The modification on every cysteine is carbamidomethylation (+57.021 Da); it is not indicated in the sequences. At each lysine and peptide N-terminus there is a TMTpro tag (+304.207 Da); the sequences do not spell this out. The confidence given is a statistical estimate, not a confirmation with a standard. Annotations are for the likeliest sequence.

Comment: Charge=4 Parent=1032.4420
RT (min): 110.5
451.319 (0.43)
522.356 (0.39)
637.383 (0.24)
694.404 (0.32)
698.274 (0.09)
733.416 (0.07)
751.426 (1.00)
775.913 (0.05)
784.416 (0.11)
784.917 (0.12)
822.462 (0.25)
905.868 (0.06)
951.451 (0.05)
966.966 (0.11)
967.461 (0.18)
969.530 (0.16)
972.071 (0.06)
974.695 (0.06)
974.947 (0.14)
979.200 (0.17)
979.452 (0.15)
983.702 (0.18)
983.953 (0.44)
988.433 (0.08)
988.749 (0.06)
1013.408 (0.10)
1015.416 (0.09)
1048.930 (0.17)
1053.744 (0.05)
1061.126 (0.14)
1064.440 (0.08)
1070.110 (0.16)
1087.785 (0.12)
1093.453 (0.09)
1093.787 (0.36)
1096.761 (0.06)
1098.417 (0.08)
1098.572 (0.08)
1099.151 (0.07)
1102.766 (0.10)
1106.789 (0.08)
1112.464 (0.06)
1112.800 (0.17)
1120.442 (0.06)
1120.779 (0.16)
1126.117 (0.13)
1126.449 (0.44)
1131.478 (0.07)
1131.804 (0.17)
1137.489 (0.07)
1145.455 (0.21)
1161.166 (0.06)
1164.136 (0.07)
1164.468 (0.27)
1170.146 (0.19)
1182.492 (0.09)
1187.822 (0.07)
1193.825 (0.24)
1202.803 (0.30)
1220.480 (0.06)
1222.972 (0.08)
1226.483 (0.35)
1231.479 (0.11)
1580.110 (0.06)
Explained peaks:
451.319: y1
522.356: y2
637.383: y3
694.404: y4
698.274: b8^2+
733.416: y5-H2O
751.426: y5
784.416: y13^2+
784.917: y13^2+ isotope
822.462: y6
966.966: y16^2+
967.461: y16^2+ isotope
969.530: y7
1013.408: b13-H3PO4^2+
1048.930: b14-H3PO4^2+
1098.572: y8
1126.117: b25^3+
1126.449: b25^3+ isotope
1164.136: b27^3+
1164.468: b27^3+ isotope
1231.479: b17-H3PO4^2+
Proposed peptide: HRSNS[+79.9663]FS[+79.9663]DEREFS[+79.9663]APST[+79.9663]PTGTLEFAGGDAK
Est. probability: 0.20
Lower-ranked matches: HRS[+79.9663]NSFS[+79.9663]DEREFS[+79.9663]APST[+79.9663]PTGTLEFAGGDAK (0.20); HRS[+79.9663]NS[+79.9663]FSDEREFS[+79.9663]APST[+79.9663]PTGTLEFAGGDAK (0.15); HRSNS[+79.9663]FS[+79.9663]DEREFS[+79.9663]APS[+79.9663]TPTGTLEFAGGDAK (0.10)
Measured neutral mass: 4125.739 Da

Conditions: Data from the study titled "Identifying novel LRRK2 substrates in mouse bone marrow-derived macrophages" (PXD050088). The sample originates from Mus musculus. Sample details: material: bone marrow-derived macrophages. Proteolytic enzyme: trypsin. Spectra were recorded on Orbitrap Eclipse using CID fragmentation.